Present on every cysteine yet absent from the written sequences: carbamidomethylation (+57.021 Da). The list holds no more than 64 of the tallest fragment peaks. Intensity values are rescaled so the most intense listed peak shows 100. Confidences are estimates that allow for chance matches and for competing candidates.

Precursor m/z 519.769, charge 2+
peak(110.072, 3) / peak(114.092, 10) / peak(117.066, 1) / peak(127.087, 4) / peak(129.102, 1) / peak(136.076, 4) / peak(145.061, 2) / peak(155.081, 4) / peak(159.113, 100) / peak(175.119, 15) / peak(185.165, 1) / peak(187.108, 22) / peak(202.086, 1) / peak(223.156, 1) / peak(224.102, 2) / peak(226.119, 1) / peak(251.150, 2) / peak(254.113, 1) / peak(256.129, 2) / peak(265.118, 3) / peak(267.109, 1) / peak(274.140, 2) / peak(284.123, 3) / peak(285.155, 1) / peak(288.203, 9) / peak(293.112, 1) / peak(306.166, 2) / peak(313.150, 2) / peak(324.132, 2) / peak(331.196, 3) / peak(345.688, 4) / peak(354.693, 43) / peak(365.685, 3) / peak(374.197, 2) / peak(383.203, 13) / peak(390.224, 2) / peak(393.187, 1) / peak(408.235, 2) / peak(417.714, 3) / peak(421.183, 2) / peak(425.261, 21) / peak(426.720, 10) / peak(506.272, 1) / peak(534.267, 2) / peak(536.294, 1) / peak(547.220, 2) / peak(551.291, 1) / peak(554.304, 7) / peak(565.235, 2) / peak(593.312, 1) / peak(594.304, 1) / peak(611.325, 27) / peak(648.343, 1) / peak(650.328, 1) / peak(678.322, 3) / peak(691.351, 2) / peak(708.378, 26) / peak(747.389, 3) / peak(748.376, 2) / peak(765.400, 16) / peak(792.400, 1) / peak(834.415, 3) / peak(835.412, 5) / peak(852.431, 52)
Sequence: SVSGPGEHLR (confidence 99%)
Explained intensity: 90% | Bond coverage: 8 of 9 | Observed mass: 1037.523 Da | Order not shown by the fragments: S1-V2
What each peak is: 159.113 is a2; 852.431 is y8; 354.693 is y6(2+); 611.325 is y5; 708.378 is y6; 187.108 is b2; 425.261 is y3; 765.400 is y7; 175.119 is y1; 383.203 is y7(2+); 426.720 is y8(2+); 288.203 is y2; 554.304 is y4; 835.412 is y8-NH3; 155.081 is internal GP; 127.087 is internal GP-CO; 345.688 is y6-H2O(2+); 284.123 is internal PGE; 110.072 is imm. H; 834.415 is y8-H2O; 417.714 is y8-H2O(2+); 747.389 is y7-H2O; 256.129 is b3-H2O; 534.267 is internal PGEHL; 145.061 is internal SG; 306.166 is y5(2+); 274.140 is b3; 251.150 is internal HL; 691.351 is y6-NH3; 408.235 is y3-NH3; 313.150 is b4-H2O; 748.376 is y7-NH3; 374.197 is y7-H2O(2+); 324.132 is internal GEH; 421.183 is internal PGEH; 594.304 is y5-NH3; 593.312 is y5-H2O; 536.294 is y4-H2O; 117.066 is internal SG-CO; 223.156 is internal HL-CO; 267.109 is internal EH

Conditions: The sample originates from Homo sapiens. MS2 fragmentation method: HCD.